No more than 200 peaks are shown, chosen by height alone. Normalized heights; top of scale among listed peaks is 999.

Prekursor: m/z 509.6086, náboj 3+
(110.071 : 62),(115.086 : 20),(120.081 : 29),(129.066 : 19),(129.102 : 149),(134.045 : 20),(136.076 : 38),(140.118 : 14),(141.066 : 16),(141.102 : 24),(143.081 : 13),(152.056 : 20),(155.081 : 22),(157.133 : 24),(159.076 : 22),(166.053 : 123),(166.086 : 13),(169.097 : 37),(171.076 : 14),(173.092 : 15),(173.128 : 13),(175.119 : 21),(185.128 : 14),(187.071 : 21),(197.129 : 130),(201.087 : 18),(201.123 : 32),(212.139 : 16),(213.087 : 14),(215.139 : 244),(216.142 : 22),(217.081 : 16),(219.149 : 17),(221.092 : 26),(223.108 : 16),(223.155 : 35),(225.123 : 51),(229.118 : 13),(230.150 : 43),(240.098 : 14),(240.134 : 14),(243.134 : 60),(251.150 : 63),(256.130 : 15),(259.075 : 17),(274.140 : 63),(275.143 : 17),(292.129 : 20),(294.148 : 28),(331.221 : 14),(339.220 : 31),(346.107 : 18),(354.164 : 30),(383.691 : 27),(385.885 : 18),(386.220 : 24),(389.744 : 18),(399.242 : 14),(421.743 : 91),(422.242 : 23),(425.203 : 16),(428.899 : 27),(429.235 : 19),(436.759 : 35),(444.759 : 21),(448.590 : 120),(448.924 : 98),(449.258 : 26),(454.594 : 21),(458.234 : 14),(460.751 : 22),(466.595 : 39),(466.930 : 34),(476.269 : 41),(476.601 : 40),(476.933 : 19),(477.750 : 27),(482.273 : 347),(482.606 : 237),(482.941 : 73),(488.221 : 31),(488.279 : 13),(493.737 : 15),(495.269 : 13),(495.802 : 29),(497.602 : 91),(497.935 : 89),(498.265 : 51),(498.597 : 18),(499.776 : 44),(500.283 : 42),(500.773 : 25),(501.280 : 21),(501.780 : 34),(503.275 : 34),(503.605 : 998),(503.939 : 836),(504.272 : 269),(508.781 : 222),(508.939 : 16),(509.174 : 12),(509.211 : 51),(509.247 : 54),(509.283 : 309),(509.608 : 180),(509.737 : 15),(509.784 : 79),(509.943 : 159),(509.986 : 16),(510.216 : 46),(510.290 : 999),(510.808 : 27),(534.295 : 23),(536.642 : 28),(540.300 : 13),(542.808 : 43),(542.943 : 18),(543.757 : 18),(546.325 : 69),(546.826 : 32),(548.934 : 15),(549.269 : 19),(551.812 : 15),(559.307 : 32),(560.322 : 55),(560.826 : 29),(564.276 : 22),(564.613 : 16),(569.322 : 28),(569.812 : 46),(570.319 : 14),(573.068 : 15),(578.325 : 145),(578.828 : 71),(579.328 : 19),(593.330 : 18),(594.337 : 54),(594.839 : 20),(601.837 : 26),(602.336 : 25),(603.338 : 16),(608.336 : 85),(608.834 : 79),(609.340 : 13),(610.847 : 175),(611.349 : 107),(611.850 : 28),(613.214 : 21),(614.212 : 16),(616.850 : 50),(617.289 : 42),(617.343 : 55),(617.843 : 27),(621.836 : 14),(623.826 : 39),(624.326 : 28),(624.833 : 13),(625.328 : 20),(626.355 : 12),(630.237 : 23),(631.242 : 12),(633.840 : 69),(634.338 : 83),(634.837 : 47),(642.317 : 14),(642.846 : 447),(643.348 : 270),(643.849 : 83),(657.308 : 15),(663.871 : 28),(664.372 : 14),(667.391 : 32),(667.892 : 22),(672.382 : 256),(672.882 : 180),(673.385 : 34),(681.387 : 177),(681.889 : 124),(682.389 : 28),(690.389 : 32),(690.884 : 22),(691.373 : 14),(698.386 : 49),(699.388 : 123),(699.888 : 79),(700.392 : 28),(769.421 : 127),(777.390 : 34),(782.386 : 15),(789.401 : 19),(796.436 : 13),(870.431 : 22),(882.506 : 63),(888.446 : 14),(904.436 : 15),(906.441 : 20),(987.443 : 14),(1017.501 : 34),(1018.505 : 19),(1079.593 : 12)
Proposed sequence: ELEALERRVHKM[+15.9949] - 99%
Theoretical neutral mass: 1525.8035 Da; Precursor mass error: +0.3 ppm; Matched intensity: 53%; Bonds covered: 7 of 11; Taxon: Homo sapiens; Measured neutral mass: 1525.804 Da; Residues whose order the peaks leave open: L5-E6, R7-H10
Matched peaks:
110.071  Imm-H
157.133  internal AL-CO
166.053  y1
173.092  internal EA-CO
185.128  internal AL
201.087  internal EA
215.139  a2
216.142  a2 iso1
225.123  b2-H2O
230.150  y2-CH4SO
243.134  b2
294.148  y2
354.164  b3-H2O
385.885  y9^3
386.220  y9^3 iso1
389.744  y6-CH4SO^2
421.743  y6^2
422.242  y6^2 iso1
425.203  b4-H2O
428.899  y10^3
429.235  y10^3 iso1
466.595  y11^3
466.930  y11^3 iso1
477.750  y7-NH3^2
488.279  precursor-CH4SO^3
503.605  precursor-H2O^3
503.939  precursor-H2O^3 iso1
504.272  precursor-H2O^3 iso2
509.608  precursor^3
509.943  precursor^3 iso1
510.808  y8-CH4SO^2
534.295  y8-NH3^2
540.300  b9-NH3^2
542.808  y8^2
546.325  y9-CH4SO^2
546.826  y9-CH4SO^2 iso1
569.322  y9-H2O^2
569.812  y9-NH3^2
570.319  y9-NH3^2 iso1
578.325  y9^2
578.828  y9^2 iso1
579.328  y9^2 iso2
608.336  b10-H2O^2
608.834  b10-H2O^2 iso1
609.340  b10-H2O^2 iso2
610.847  y10-CH4SO^2
611.349  y10-CH4SO^2 iso1
611.850  y10-CH4SO^2 iso2
617.343  b10^2
617.843  b10^2 iso1
633.840  y10-H2O^2
634.338  y10-NH3^2
634.837  y10-NH3^2 iso1
642.846  y10^2
643.348  y10^2 iso1
643.849  y10^2 iso2
667.391  y11-CH4SO^2
667.892  y11-CH4SO^2 iso1
672.382  b11-H2O^2
672.882  b11-H2O^2 iso1
673.385  b11-H2O^2 iso2
681.387  b11^2
681.889  b11^2 iso1
682.389  b11^2 iso2
690.389  y11-H2O^2
699.388  y11^2
699.888  y11^2 iso1
700.392  y11^2 iso2
1079.593  b9-NH3

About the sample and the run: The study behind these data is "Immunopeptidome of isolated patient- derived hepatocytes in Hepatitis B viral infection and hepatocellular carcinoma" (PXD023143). The analysed material came from Homo sapiens. Sample conditions: extract: HLA-I bound peptides (immunoprecipitation). Digestion enzyme: none used. The instrument was Orbitrap Fusion Lumos, and the fragmentation method was HCD.